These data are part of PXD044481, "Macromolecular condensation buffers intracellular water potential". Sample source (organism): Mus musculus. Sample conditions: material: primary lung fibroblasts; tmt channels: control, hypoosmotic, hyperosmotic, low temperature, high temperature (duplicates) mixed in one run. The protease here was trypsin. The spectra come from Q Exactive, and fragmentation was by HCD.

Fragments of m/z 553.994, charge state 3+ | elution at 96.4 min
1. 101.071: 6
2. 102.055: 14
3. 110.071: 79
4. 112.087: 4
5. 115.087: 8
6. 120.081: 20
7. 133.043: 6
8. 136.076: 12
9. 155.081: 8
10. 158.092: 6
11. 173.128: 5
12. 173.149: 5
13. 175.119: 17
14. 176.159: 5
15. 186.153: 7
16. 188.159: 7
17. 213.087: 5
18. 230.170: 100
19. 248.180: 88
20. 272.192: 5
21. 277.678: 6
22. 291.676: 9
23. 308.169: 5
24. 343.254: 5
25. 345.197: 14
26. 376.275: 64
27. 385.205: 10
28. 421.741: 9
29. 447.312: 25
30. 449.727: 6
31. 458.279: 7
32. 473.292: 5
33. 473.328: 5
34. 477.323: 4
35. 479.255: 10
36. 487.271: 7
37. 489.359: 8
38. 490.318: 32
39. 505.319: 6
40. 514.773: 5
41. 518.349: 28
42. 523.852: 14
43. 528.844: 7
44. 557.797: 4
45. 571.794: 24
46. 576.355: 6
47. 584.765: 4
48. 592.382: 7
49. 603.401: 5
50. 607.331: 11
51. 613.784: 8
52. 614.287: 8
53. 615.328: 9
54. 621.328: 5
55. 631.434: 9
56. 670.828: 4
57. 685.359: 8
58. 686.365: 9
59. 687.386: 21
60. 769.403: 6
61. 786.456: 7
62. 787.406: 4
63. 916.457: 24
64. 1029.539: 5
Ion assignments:
376.275 → y1
447.312 → y2
518.349 → y3
631.434 → y4
487.271 → b2
615.328 → b3
686.365 → b4
916.457 → b6
1029.539 → b7
769.403 → b5-H2O
101.071 → imm Q
102.055 → imm E
230.170 → intact tag
Candidates:
- (+229.16)-EQQATELLAAK(+229.16) (firm, 99%)
Mods: a TMT 6/10/11-plex tag on the N-terminus and a TMT 6/10/11-plex tag on K11
Bond coverage: 8 of 10
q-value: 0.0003
Protein match: Kinesin-like protein KIF3C (Kif3c, O35066)
Protein positions: 505-515
Taxon: Mus musculus
Observed mass: 1658.960 Da